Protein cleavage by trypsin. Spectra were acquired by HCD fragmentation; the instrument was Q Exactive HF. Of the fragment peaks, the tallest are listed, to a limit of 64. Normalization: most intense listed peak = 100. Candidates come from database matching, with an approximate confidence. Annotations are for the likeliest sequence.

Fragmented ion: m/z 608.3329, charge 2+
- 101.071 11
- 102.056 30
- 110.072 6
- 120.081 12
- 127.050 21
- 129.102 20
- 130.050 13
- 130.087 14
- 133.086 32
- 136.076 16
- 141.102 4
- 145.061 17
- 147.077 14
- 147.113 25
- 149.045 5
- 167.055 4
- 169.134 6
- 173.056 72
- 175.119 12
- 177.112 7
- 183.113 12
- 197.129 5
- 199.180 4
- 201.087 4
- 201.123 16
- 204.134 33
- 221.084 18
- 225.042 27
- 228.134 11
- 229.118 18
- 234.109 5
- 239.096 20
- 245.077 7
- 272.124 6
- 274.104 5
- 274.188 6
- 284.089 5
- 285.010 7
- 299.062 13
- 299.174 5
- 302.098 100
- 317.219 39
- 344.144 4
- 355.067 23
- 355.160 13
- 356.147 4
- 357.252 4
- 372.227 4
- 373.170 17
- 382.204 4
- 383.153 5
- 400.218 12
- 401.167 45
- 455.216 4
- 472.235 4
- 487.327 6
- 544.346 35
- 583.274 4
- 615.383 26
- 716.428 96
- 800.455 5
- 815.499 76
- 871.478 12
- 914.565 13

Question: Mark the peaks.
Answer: 147.11 -> y1 +K | 204.13 -> y2 +G | 317.22 -> y3 +L | 487.33 -> y5 +GI | 544.35 -> y6 +G | 615.38 -> y7 +A | 716.43 -> y8 +T | 815.50 -> y9 +V | 914.57 -> y10 +V | 173.06 -> b2 +GD | 302.10 -> b3 +E | 401.17 -> b4 +V | 129.10 -> y1-H2O | 130.09 -> y1-NH3 | 284.09 -> b3-H2O | 383.15 -> b4-H2O | 583.27 -> b6-H2O | 145.06 -> a2 | 274.10 -> a3 | 373.17 -> a4 | 183.11 -> internal VT-H2O | 201.12 -> internal VT | 228.13 -> internal GGI | 229.12 -> internal EV | 245.08 -> internal DE | 299.17 -> internal AGGI | 344.14 -> internal DEV | 102.06 -> immonium E

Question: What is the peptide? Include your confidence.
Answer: GDEVVTAGGILGK (very strong)

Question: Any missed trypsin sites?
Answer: It has none.